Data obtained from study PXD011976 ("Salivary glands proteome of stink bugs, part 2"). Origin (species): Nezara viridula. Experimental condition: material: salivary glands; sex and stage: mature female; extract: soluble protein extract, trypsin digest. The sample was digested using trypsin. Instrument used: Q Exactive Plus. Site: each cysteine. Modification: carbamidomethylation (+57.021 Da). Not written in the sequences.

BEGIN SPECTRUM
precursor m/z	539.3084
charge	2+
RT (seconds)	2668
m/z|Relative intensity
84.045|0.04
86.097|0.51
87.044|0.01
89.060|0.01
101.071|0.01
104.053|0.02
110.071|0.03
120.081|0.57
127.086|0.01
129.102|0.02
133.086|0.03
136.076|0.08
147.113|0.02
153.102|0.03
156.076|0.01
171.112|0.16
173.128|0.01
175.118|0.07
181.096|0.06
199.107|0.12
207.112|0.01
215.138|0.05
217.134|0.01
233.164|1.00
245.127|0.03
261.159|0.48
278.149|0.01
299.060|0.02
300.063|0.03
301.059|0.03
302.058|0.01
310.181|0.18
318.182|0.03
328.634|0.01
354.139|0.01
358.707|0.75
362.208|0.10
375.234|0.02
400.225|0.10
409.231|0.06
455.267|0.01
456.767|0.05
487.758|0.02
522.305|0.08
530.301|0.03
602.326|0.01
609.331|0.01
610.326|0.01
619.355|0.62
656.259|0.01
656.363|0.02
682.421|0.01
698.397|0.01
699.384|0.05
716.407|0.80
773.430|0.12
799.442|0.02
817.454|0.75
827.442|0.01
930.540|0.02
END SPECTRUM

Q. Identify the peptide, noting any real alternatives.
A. FITPPFLSR, secure, 99%

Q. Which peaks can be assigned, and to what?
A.
175.118,y1 +R
375.234,y3 +LS
522.305,y4 +F
619.355,y5 +P
310.181,y5++
716.407,y6 +P
358.707,y6++
817.454,y7 +T
409.231,y7++
930.540,y8 +I
261.159,b2 +FI
362.208,b3 +T
602.326,y5-NH3
698.397,y6-H2O
699.384,y6-NH3
799.442,y7-H2O
400.225,y7-H2O++
456.767,y8-H2O++
233.164,a2
530.301,p-H2O++
171.112,TP-CO internal
181.096,TP-H2O internal
199.107,TP internal
215.138,IT internal
217.134,PF-CO internal
245.127,PF internal
455.267,PPFL internal
86.097,immonium L/I
120.081,immonium F

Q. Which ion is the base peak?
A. The signal at m/z 233.164 is annotated a2: the first 2 residues (FI), charge 1+, minus CO.

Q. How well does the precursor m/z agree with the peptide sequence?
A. m/z calculated: 539.3082. Resulting error: +0.4 ppm.